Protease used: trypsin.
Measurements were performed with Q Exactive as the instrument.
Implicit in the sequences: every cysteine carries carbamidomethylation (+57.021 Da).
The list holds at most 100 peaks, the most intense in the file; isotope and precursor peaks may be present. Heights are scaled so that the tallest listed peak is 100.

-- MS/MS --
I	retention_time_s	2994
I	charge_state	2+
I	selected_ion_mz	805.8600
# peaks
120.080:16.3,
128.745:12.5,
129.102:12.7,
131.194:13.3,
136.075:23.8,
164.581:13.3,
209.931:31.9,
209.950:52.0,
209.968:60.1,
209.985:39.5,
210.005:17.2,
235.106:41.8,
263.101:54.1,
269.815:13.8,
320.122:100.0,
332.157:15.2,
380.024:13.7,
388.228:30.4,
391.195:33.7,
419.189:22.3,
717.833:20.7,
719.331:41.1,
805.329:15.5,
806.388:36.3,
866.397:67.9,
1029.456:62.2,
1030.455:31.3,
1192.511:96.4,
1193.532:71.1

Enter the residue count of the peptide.
Length: 13 residues.

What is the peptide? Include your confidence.
DFGVYYFSEDVNR
Confidence: 99%
Other candidates: none close

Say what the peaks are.
120.08	imm. F
136.08	imm. Y
235.11	a2
263.10	b2
320.12	b3
388.23	y3
391.20	a4
419.19	b4
719.33	y6
866.40	y7
1029.46	y8
1030.46	y8 13C
1192.51	y9

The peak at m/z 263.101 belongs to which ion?
The signal at m/z 263.101 corresponds to b2, namely the first 2 residues (DF), charge 1+.

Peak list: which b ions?
b2, b3 and b4.